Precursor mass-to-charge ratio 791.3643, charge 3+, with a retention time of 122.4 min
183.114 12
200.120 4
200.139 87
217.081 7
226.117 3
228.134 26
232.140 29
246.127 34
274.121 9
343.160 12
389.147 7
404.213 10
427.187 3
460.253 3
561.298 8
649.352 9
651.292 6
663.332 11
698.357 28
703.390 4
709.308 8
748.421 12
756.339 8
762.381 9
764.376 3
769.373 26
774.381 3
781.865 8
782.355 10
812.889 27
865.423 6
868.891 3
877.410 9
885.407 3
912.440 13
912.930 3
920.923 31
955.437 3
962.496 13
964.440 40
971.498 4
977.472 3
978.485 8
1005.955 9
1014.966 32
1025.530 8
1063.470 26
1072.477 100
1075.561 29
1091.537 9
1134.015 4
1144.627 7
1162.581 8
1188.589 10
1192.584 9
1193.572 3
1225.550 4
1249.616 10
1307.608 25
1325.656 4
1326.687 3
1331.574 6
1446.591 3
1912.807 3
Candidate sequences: {"NIDTSSESPDHYLVDHTLDGR as its M+1 isotope": "fairly confident, 90%"}
Mods: none
Calculated monoisotopic mass: 2370.0724 Da
Explained intensity: 62%
Protein match: Fatty acid synthase (FASN, P49327)
Protein positions: 863-883
Species: Homo sapiens
Measured neutral mass: 2371.071 Da (M+1 peak)
Stretches of unproven order: N1-I2, P9-D10, L13-D15, L18-D19, G20-R21
Assignments: 232.140 (y2), 460.253 (y4), 561.298 (y5), 698.357 (y6), 1025.530 (y9), 1188.589 (y10), 1325.656 (y11), 663.332 (y11(2+)), 769.373 (y13(2+)), 812.889 (y14(2+)), 877.410 (y15(2+)), 920.923 (y16(2+)), 964.440 (y17(2+)), 1014.966 (y18(2+)), 1072.477 (y19(2+)), 228.134 (b2), 343.160 (b3), 868.891 (y15-NH3(2+)), 955.437 (y17-H2O(2+)), 1005.955 (y18-H2O(2+)), 1063.470 (y19-H2O(2+)), 200.139 (a2), 217.081 (DT internal)

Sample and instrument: Biological source: Homo sapiens. Which fragmentation method? HCD.